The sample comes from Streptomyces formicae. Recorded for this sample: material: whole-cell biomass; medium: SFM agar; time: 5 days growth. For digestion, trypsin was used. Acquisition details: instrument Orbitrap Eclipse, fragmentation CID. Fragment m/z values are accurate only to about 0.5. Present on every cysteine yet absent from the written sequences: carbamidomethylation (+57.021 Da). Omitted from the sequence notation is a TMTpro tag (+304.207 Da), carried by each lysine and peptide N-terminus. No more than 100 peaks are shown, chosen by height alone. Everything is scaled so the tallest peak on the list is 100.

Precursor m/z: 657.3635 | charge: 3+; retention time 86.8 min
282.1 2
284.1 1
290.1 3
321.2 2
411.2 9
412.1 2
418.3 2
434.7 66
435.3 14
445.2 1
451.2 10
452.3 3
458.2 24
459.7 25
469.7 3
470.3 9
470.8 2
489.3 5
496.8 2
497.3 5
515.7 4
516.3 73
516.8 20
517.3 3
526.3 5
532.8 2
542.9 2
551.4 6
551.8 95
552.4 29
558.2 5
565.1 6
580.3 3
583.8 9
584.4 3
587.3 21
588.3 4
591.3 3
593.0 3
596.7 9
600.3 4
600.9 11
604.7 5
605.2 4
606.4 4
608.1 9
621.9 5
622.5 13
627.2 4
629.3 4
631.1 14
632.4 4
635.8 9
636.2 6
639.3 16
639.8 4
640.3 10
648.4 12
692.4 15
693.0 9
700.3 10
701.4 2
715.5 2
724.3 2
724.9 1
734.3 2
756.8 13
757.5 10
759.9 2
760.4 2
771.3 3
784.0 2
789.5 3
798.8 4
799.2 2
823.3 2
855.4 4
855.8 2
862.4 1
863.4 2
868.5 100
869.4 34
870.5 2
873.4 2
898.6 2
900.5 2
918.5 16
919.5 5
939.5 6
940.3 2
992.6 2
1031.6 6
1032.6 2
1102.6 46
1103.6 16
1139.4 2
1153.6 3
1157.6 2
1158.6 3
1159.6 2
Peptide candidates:
  ILEEELAPALEPGER, probability 99%
Mods: only the fixed ones
Molecular formula: C81[13C]7H145N19[15N]2O29
Intensity explained: 62%
Cleavages seen: 8 of 14
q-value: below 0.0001
Organism: Streptomyces formicae
Fragment ions: 868.5 y_8; 551.8 b_7++; 516.3 b_6++; 434.7 y_8++; 1102.6 b_7; 869.4 y_8 isotope; 459.7 b_5++; 458.2 y_4; 587.3 y_5; 1103.6 b_7 isotope; 918.5 b_5; 692.4 b_10++; 756.8 b_11++; 700.3 y_6; 470.3 y_9++; 635.8 b_9++; 939.5 y_9; 1031.6 b_6; 919.5 b_5 isotope; 632.4 a_3; 588.3 y_5 isotope; 789.5 b_4; 771.3 y_7; 1032.6 b_6 isotope; 701.4 y_6 isotope; 940.3 y_9 isotope